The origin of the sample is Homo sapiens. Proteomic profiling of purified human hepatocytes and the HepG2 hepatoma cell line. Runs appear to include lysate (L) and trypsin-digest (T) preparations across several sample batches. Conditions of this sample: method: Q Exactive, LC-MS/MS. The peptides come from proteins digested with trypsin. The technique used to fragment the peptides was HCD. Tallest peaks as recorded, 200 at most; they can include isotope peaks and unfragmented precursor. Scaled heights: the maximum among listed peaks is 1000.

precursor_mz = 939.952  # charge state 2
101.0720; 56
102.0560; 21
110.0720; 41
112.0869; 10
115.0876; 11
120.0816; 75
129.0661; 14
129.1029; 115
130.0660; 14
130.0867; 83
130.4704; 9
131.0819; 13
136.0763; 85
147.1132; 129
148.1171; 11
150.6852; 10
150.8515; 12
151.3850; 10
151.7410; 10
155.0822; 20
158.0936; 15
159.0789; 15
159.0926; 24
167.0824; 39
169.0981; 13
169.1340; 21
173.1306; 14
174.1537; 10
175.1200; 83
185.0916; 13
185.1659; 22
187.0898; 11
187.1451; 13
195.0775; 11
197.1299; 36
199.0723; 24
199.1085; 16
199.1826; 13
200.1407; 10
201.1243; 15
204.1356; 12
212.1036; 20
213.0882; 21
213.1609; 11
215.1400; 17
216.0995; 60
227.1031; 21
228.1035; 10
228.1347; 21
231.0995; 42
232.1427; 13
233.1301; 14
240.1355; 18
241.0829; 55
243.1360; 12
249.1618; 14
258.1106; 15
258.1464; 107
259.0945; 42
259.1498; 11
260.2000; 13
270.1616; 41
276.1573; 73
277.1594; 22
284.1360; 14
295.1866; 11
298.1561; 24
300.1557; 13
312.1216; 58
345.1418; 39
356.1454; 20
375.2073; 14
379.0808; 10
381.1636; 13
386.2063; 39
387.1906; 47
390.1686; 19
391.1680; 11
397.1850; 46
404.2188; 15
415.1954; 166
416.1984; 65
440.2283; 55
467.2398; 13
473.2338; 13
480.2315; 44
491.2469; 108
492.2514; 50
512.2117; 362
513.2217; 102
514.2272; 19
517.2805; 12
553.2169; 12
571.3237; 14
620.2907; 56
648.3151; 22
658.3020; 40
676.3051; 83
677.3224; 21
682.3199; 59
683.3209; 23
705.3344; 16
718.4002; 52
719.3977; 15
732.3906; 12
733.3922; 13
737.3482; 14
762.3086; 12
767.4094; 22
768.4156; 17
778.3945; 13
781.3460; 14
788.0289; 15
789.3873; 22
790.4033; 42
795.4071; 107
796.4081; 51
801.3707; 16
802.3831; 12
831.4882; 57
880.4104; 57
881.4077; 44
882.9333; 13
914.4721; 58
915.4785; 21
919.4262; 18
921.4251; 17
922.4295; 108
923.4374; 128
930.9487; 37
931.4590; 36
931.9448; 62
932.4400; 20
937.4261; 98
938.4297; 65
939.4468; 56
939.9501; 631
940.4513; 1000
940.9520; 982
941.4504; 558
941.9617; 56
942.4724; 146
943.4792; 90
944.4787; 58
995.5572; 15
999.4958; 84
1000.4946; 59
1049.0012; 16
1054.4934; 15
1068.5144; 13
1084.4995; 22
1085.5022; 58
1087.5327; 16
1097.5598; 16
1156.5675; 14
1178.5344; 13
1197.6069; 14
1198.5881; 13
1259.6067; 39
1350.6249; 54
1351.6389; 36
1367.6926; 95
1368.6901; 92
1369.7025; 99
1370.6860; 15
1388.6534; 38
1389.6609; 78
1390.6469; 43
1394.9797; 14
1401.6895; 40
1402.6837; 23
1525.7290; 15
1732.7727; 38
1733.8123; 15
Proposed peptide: [Gln->pyro-Glu]-QERDGLLFGPYESQEK
Reliability: very high, 99%
Modifications: cyclisation to pyroglutamate on the N-terminus | Calculated mass: 1877.8796 Da | Matched intensity: 68% | Bonds covered: 12 of 15 | Stretches of unproven order: Q1-E2, G5-L6, P10-Y11
What each peak is: 101.07 -> Imm-Q, 102.06 -> Imm-E, 112.09 -> Imm-R-NH3, 120.08 -> Imm-F, 129.10 -> y1-H2O, 130.09 -> y1-NH3, 136.08 -> Imm-Y, 147.11 -> y1, 148.12 -> y1 isotope, 155.08 -> int GP, 213.09 -> a2, 216.10 -> int SQ, 241.08 -> b2, 258.11 -> int QE, 258.15 -> y2-H2O, 259.15 -> y2-H2O isotope, 276.16 -> y2, 277.16 -> y2 isotope, 345.14 -> int ESQ, 386.21 -> y3-H2O, 387.19 -> y3-NH3, 390.17 -> int PYE, 391.17 -> int PYE isotope, 397.19 -> b3, 404.22 -> y3, 473.23 -> y4-H2O, 491.25 -> y4, 492.25 -> y4 isotope, 512.21 -> b4, 620.29 -> y5, 682.32 -> b6, 683.32 -> b6 isotope, 767.41 -> a7, 768.42 -> a7 isotope, 795.41 -> b7, 796.41 -> b7 isotope, 880.41 -> y7, 881.41 -> y7 isotope, 914.47 -> a8, 915.48 -> a8 isotope, 919.43 -> y8-H2O, 930.95 -> precursor-H2O++, 937.43 -> y8, 938.43 -> y8 isotope, 939.95 -> precursor++, 940.45 -> precursor++ isotope, 940.95 -> precursor++ 2nd isotope, 941.45 -> precursor++ 3rd isotope, 942.47 -> b8, 943.48 -> b8 isotope, 944.48 -> b8 2nd isotope, 999.50 -> b9, 1000.49 -> b9 isotope, 1084.50 -> y9, 1259.61 -> b11, 1367.69 -> y12, 1368.69 -> y12 isotope, 1369.70 -> y12 2nd isotope, 1388.65 -> b12, 1732.77 -> b15